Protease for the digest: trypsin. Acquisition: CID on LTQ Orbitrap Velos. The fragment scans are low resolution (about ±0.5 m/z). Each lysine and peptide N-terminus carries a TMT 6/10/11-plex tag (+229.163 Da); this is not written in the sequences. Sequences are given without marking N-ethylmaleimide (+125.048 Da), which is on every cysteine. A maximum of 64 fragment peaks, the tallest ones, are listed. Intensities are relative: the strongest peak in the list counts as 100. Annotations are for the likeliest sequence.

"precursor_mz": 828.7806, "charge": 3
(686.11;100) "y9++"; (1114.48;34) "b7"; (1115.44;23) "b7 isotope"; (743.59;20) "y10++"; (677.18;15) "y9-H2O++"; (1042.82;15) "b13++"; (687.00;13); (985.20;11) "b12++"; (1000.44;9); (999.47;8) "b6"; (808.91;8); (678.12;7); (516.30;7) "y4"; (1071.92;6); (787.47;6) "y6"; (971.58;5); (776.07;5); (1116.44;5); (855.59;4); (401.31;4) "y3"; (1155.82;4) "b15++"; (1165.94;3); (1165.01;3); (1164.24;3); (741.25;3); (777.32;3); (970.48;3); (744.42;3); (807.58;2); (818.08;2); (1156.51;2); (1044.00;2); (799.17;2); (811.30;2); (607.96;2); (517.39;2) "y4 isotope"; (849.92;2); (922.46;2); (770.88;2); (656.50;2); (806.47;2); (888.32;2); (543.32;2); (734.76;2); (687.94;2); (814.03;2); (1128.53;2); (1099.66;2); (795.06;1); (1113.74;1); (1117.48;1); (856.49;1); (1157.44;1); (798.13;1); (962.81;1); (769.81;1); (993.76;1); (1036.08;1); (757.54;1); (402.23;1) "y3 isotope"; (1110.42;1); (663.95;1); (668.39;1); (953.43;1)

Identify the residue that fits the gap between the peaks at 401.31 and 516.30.
A gap of 114.99 fits aspartate (D), residue mass 115.03.

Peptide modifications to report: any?
No modification to report.

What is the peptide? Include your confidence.
IAELCDDPKERDDILR
Chance of being right: 0.99

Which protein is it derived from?
Vinculin (Vcl, Q64727), residues 418 to 433.

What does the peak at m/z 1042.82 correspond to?
The signal at m/z 1042.82 is annotated b13++: the first 13 residues (IAELCDDPKERDD), charge 2+.